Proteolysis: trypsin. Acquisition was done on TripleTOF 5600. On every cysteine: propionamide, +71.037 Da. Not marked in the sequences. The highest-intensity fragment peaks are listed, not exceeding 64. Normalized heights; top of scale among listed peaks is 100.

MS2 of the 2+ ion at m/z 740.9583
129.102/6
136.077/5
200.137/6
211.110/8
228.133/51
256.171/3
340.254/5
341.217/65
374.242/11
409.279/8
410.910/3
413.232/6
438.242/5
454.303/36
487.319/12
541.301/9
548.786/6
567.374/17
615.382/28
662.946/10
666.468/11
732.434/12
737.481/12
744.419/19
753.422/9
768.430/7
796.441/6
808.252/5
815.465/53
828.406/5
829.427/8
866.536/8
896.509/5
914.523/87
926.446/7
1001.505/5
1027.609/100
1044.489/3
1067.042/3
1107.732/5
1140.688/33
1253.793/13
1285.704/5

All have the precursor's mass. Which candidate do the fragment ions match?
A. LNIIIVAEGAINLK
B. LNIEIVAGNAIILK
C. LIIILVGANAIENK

Answer: A
Tally of matched b and y ions: 14 for A, 4 for B and 1 for C.

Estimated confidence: 99%
Explained peaks: y3 374.242 | y4 487.319 | y6 615.382 | y7 744.419 | y8 815.465 | y9 914.523 | y10 1027.609 | y11 1140.688 | y12 1253.793 | b2 228.133 | b3 341.217 | b4 454.303 | b7 737.481 | b8 866.536 | y1-H2O 129.102 | y9-H2O 896.509 | b2-NH3 211.110 | a2 200.137 | precursor-NH3 2+ 732.434